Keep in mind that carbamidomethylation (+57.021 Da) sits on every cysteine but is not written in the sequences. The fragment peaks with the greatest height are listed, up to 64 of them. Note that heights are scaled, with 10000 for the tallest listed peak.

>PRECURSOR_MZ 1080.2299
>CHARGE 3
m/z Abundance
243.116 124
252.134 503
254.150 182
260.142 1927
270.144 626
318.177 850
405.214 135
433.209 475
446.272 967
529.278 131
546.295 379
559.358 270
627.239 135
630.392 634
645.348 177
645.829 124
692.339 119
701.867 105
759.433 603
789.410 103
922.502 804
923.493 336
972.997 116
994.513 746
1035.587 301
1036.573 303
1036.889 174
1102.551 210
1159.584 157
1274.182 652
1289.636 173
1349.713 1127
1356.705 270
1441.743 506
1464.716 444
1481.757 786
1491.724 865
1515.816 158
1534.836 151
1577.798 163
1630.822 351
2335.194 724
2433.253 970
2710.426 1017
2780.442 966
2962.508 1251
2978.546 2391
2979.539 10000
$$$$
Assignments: {"b(2)-NH3": 243.116, "internal PTA-H2O": 252.134, "b(2)": 260.142, "internal PTA": 270.144, "y(3)": 318.177, "internal PTAY": 433.209, "y(4)": 446.272, "b(5)": 529.278, "internal PTAYL": 546.295, "y(5)": 559.358, "y(6)": 630.392, "b(6)": 692.339, "b(13)-NH3++": 701.867, "y(7)": 759.433, "y(14)++": 789.410, "y(8)": 922.502, "y(9)": 1035.587, "b(20)++": 1102.551, "y(21)-NH3++": 1159.584, "y(23)++": 1274.182, "y(12)": 1349.713, "y(26)++": 1441.743, "y(13)": 1464.716, "y(27)-NH3++": 1481.757, "y(14)": 1577.798, "y(21)": 2335.194, "y(24)": 2710.426, "y(27)-NH3": 2962.508, "y(27)": 2979.539}
Sequences that fit:
1. MKPTAYLVNTSRGEIIDENALYEALKNGK (0.99)
Elemental formula: C142H232N38O46S | Calculated monoisotopic mass: 3237.6704 Da | Error: -0.8 ppm | Share of listed intensity explained: 75% | Backbone bonds with an ion: 15 of 28 | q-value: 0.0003 | Species: Nitrososphaera viennensis | Neutral mass: 3237.668 Da | Residues the ladder does not order: M1-K2, T4-A5, L7-V8, N9-I15, E18-A20, N27-K29

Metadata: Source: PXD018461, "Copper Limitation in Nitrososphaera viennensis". Sample: Nitrososphaera viennensis EN76. Sample details: strain: EN76; material: cells; treatment: copper limitation (TETA chelator); time: 13 days; extract: TRIzol protein extract. The protease used was trypsin. The mass spectrometer was Q Exactive Plus. Multiply charged fragments may be listed at their singly charged m/z, since the data were charge-deconvoluted.